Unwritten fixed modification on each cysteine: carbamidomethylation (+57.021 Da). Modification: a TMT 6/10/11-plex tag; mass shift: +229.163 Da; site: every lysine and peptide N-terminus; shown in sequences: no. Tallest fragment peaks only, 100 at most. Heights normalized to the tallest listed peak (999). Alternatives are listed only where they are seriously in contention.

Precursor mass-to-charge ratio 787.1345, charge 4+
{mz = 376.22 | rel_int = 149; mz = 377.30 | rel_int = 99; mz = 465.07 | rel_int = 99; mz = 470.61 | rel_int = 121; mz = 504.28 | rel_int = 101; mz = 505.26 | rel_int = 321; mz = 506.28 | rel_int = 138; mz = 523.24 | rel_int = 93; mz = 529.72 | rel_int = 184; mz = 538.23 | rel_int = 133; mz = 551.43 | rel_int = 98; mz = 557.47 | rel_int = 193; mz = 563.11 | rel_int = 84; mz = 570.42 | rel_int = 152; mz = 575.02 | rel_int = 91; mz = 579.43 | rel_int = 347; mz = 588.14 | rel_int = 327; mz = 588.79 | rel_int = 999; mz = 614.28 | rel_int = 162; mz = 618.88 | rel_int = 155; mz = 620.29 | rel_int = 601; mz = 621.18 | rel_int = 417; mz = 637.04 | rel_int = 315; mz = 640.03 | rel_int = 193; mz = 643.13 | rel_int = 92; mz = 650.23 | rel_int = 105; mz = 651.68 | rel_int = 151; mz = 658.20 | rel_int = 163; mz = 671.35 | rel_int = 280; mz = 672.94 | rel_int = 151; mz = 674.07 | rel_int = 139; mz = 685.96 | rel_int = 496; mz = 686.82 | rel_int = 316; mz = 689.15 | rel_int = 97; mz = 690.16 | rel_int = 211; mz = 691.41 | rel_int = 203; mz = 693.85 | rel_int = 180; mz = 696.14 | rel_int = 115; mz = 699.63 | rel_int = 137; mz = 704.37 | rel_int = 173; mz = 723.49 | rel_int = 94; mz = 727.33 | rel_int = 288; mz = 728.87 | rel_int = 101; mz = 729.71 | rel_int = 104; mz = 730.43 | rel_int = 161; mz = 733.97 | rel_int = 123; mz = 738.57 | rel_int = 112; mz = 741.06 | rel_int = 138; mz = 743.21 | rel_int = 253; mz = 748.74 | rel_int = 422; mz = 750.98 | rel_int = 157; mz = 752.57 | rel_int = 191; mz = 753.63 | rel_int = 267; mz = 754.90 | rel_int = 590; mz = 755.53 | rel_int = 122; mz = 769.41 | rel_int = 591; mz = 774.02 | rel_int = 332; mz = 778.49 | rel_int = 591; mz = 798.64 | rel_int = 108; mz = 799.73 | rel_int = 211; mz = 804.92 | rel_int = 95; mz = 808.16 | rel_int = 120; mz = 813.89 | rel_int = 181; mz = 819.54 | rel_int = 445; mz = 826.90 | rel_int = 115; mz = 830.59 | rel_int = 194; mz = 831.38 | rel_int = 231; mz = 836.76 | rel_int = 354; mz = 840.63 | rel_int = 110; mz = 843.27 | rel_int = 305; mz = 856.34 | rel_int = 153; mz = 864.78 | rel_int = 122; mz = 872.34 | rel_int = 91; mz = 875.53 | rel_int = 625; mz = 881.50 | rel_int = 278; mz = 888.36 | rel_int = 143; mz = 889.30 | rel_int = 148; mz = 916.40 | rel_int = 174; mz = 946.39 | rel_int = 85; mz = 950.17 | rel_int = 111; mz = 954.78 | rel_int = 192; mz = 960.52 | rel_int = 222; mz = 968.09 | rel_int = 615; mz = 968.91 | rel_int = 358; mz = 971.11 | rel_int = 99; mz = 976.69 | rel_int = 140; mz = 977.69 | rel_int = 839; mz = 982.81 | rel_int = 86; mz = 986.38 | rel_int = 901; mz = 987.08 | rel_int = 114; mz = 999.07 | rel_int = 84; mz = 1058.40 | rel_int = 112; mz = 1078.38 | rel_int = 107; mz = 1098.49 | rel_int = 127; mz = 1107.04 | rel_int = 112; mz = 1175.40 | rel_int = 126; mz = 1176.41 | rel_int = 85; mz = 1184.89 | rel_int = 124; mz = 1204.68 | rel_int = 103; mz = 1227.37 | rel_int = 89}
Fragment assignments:
- y1 +K, 376.22
- y2 +E, 505.26
- y3 +D, 620.29
- y4 +A, 691.41
- y5 +S, 778.49
- b3 +SFD, 579.43
- b6 +LGS(ph), 916.40
- b14(2+), 986.38
- b16(2+) +PQ, 1098.49
- b18(2+) +GD, 1184.89
- b8-H3PO4(2+), 637.04
- y15(2+) or a6, 888.36
- y8 or b17-H3PO4(2+), 1078.38
- y2+i, 506.28
Best candidate: SFDLGS(ph)PKPGDETTPQGDSADEK
Reliability: very likely
Other candidates: S(ph)FDLGSPKPGDETTPQGDSADEK - long shot
The doubt is over which residue is modified.
Formula: C123[13C]12H213N29[15N]3O51P; Calculated monoisotopic mass: 3144.5109 Da; Precursor mass error: -0.6 ppm; Intensity explained: 19%; Bonds covered: 9 of 22; Protein's organism: Homo sapiens

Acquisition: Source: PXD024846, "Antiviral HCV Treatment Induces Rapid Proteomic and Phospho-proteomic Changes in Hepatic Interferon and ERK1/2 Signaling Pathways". Species: Homo sapiens. Conditions of this sample: material: liver biopsy; clinical group: chronic hepatitis C virus infection; treatment: before and after direct-acting antiviral therapy mixed in TMT plex. Acquired on Orbitrap Fusion. Expect fragment mass errors of up to 0.5 m/z.